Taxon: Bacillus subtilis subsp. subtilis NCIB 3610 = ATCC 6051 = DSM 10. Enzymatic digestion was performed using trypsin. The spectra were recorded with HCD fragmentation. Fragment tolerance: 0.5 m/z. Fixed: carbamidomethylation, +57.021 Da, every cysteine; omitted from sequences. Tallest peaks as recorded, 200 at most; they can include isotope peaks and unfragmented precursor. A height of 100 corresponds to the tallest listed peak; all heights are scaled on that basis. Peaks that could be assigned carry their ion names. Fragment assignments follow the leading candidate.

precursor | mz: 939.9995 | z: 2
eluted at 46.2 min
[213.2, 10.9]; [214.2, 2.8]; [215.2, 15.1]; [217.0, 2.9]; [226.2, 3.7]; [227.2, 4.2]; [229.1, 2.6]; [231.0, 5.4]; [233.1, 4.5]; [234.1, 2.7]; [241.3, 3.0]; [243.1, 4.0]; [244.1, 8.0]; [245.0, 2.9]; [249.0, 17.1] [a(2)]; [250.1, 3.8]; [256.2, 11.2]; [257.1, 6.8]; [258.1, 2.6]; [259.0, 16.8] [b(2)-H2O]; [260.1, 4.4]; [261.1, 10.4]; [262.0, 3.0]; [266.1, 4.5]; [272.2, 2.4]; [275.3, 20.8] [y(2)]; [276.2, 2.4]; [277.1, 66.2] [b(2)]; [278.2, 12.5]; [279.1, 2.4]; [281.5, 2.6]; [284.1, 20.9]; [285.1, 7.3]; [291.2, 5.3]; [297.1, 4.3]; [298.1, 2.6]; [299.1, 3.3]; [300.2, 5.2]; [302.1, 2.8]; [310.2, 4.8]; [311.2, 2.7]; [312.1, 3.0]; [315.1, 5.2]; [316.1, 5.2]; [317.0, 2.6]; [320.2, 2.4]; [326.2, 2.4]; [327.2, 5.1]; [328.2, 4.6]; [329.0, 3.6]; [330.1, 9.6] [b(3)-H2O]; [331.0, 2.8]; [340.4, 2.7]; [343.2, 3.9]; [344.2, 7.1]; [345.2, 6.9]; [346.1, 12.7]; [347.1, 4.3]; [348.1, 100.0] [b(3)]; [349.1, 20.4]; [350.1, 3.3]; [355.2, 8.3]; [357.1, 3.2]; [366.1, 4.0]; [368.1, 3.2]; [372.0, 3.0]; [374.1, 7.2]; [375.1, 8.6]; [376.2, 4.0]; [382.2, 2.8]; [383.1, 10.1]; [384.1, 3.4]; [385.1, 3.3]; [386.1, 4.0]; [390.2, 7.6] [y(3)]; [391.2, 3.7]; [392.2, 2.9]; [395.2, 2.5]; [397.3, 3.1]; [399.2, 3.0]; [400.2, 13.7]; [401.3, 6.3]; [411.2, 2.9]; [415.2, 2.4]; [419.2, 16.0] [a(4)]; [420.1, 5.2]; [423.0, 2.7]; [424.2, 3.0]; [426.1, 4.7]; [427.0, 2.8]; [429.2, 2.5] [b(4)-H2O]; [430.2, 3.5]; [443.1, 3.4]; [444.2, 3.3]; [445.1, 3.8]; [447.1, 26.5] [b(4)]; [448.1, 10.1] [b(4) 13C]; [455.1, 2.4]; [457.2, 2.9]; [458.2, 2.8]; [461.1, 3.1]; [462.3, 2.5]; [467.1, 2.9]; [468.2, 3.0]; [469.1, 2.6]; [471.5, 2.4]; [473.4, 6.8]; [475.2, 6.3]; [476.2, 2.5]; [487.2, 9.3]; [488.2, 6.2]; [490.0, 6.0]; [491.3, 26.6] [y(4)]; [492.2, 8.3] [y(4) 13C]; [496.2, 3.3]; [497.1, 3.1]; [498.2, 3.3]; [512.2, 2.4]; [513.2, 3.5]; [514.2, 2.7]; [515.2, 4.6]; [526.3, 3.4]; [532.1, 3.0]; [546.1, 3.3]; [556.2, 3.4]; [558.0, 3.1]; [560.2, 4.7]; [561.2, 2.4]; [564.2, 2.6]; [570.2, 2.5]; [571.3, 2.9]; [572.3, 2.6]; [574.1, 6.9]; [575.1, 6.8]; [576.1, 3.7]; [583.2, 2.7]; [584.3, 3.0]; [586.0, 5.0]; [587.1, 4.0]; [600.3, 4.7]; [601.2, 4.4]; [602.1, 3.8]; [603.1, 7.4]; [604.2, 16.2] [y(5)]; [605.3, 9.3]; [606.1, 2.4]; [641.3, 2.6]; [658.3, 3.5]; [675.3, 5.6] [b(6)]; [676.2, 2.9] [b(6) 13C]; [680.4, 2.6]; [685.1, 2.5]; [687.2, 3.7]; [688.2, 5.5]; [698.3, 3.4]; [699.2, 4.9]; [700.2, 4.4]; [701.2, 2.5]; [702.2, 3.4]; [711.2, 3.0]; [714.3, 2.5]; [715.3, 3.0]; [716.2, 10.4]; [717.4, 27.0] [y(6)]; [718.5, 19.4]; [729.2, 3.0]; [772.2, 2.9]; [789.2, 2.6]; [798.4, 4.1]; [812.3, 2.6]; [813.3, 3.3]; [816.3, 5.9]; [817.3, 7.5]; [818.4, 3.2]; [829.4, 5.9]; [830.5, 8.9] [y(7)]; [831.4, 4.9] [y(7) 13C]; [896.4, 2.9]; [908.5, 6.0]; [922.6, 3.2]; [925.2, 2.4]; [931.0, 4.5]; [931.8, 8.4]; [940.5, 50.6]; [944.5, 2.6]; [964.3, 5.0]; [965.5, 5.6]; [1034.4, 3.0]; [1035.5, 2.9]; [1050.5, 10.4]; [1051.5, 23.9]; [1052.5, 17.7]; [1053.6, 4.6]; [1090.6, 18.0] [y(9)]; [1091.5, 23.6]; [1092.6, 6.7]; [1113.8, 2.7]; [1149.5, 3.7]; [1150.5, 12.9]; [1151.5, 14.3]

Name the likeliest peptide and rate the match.
M(+15.99)EAVLDNPYILITDKK, probability 99%

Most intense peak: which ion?
That's b(3) at m/z 348.1, in other words the first 3 residues (MEA), charge 1+.

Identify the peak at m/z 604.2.
m/z 604.2 is assigned as y(5), that is, the last 5 residues (ITDKK), charge 1+.

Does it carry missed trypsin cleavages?
The sequence shows 1: after K15.